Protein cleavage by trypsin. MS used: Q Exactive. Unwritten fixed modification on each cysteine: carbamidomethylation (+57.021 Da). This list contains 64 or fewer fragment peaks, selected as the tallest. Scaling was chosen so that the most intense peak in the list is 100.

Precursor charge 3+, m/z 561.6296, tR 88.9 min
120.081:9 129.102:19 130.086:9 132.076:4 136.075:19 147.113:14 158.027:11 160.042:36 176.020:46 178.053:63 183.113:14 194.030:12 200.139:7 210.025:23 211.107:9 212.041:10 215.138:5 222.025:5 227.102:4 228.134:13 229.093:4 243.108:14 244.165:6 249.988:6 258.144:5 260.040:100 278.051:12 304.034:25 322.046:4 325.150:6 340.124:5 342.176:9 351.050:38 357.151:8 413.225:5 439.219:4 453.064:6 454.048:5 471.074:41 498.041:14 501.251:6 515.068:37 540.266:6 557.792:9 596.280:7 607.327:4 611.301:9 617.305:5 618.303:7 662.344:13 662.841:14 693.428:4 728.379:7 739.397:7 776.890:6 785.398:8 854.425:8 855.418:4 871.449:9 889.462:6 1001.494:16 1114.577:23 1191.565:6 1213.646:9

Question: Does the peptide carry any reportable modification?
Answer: The answer is no.

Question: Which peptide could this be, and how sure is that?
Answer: {"LNNQVLFDKATYEK": 0.99}

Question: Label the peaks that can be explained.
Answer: immonium F at 120.08 | y1-H2O+ at 129.10 | y1-NH3+ at 130.09 | immonium Y at 136.08 | y1+ at 147.11 | a2+ at 200.14 | b2-NH3+ at 211.11 | b2+ at 228.13 | y2-H2O+ at 258.14 | b3-NH3+ at 325.15 | b3+ at 342.18 | int NNQ at 357.15 | y3+ at 439.22 | y8++ at 501.25 | y4+ at 540.27 | y9++ at 557.79 | y10++ at 607.33 | y5+ at 611.30 | y11-H2O++ at 662.34 | y11-NH3++ at 662.84 | y12++ at 728.38 | y6+ at 739.40 | y13-NH3++ at 776.89 | y13++ at 785.40 | y7+ at 854.43 | y8+ at 1001.49 | y9+ at 1114.58 | y10+ at 1213.65

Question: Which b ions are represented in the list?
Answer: b2 and b3.